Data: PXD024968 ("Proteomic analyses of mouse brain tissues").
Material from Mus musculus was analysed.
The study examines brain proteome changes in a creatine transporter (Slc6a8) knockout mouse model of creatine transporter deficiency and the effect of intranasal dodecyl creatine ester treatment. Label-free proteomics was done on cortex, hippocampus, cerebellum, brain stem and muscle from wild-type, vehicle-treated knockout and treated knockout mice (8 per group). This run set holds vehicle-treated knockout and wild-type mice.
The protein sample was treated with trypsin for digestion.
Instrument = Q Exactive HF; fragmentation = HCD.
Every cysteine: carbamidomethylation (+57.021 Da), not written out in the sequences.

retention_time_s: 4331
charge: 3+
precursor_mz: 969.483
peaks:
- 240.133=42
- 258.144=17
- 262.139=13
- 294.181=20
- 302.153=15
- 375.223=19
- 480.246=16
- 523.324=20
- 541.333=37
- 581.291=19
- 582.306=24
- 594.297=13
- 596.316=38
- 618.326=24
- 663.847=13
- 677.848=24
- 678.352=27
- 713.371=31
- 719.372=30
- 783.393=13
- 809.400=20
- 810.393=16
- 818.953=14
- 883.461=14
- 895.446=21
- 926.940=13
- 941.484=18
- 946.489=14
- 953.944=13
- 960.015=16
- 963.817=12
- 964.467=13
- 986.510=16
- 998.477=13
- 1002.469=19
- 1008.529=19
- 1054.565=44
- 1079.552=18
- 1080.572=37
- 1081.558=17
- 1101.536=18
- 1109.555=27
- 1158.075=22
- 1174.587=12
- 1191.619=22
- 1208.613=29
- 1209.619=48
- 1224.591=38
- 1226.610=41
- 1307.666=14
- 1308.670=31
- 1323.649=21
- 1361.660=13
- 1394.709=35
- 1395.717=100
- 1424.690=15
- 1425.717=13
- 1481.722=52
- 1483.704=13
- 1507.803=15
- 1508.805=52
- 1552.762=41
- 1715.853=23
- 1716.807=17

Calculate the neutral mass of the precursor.
2905.427 Da; that is (m/z − 1.00728) times 3.

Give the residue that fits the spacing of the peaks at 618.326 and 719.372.
gap=101.046; residue=threonine (T); residue mass=101.048

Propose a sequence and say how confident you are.
1) GKAEAHFSLIHYAGTVDYNITGWLDK - 99%

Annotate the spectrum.
y13	1481.722
b10	1054.565
b3-17	240.133
y14	1552.762
y10	1224.591
b11^2	596.316
b13^2	713.371
y6	719.372
b12^2+i	678.352
y9	1109.555
b12^2	677.848
y5	618.326
y15	1715.853
b11	1191.619
y11	1323.649
y3	375.223
b9	941.484
internal GTV	258.144
b8-18	810.393
y12	1424.690
y8	946.489
b6	594.297
b15-18^2	783.393
y2	262.139
b13	1425.717
y16^2	926.940
parent-17^3	963.817
b11-17	1174.587
Probable co-eluting peptide: AVEKLSVEALNSLTGEFK, 2+, precursor 968.02. Ions: y2 294.181, y4 480.246, b5 541.333, y5 581.291, y8 895.446, y9 1008.529, y11 1208.613, y13 1394.709, y14 1507.803